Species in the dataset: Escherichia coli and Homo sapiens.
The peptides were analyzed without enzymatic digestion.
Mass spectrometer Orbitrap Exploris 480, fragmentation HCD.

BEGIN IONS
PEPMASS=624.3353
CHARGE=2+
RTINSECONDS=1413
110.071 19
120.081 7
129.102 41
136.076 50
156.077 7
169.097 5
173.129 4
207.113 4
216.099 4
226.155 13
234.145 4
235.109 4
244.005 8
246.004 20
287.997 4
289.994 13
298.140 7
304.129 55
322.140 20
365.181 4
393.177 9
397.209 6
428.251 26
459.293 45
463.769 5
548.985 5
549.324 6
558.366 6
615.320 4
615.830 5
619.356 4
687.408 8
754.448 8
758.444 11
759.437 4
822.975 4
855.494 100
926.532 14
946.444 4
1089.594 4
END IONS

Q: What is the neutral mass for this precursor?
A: Neutral mass: 1246.656 Da; formula: (m/z − 1.00728) × 2.

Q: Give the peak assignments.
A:
- 129.10: y1-H2O
- 136.08: immonium Y
- 169.10: AP internal
- 207.11: YA-CO internal
- 226.16: PK internal
- 234.15: y2
- 235.11: YA internal
- 298.14: PAE internal
- 304.13: b3-H2O
- 322.14: b3
- 365.18: a4
- 393.18: b4
- 397.21: PAEV internal
- 428.25: y8(2+)
- 459.29: y4
- 463.77: y9(2+)
- 558.37: y5
- 687.41: y6
- 758.44: y7
- 855.49: y8
- 926.53: y9
- 1089.59: y10

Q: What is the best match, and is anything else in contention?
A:
1. GTYAPAEVPKSK (near certain, 99%)

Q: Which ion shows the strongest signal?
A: m/z 855.494 represents y8, namely the last 8 residues (PAEVPKSK), charge 1+.

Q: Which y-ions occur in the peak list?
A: y2, y4, y5, y6, y7, y8, y9 and y10.